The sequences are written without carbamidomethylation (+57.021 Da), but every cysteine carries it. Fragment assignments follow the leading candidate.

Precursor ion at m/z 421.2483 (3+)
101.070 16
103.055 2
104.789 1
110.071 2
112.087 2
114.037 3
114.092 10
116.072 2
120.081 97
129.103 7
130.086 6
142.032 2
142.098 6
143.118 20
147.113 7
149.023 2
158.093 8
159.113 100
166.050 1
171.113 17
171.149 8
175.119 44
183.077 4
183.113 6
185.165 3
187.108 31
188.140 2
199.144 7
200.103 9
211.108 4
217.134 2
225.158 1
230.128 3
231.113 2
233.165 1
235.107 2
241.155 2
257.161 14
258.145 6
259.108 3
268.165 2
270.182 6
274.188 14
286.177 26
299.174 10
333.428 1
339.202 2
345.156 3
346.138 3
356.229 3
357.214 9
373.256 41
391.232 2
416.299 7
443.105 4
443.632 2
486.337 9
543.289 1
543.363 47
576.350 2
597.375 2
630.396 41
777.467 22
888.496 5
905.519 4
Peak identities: imm Q 101.07, imm R-NH3 112.09, imm F 120.08, internal VA-CO 143.12, y1-NH3+ 158.09, a2+ 159.11, internal VA 171.11, internal VV-CO 171.15, y1+ 175.12, b2+ 187.11, internal VV 199.14, internal AQ 200.10, internal FS 235.11, y2-NH3+ 257.16, internal SGI 258.15, b3-H2O+ 268.17, internal VVA 270.18, y2+ 274.19, b3+ 286.18, internal VAQ 299.17, b4-H2O+ 339.20, y3-NH3+ 356.23, b4+ 357.21, y3+ 373.26, y4+ 486.34, y5+ 543.36, y6+ 630.40, y7+ 777.47, y8-NH3+ 888.50, y8+ 905.52
Best match: SVVAQFSGIVVR
ID confidence: confident
Modifications: none | Molecular formula: C57H96N16O16 | Theoretical neutral mass: 1260.7190 Da | Precursor mass error: +3.2 ppm | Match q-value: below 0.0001 | Measured neutral mass: 1260.723 Da | Order not shown by the fragments: S1-V2

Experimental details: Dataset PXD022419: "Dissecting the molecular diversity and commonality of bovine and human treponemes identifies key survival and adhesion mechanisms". Experimental condition: material: cell pellet. The protease used was trypsin. Instrument: Q Exactive.